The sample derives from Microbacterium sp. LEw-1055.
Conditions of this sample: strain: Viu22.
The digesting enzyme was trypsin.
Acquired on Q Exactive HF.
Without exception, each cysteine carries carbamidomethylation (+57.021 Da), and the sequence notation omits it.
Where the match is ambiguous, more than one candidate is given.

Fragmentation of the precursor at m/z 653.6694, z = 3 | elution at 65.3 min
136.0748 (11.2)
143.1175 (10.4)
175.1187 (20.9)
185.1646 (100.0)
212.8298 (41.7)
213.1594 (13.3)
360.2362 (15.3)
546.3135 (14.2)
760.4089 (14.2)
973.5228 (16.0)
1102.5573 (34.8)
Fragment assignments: y1+ at 175.12 | a2+ at 185.16 | b2+ at 213.16 | y3+ at 360.24 | y4+ at 546.31 | y6+ at 760.41 | y8+ at 973.52 | y9+ at 1102.56
Interpretation: VITNDGGSIENVDVWGKR (90%)
Mods: none | Elemental formula: C84H135N25O29 | Calculated monoisotopic mass: 1957.9858 Da | Explained intensity: 78% | Cleavages seen: 7 of 17 | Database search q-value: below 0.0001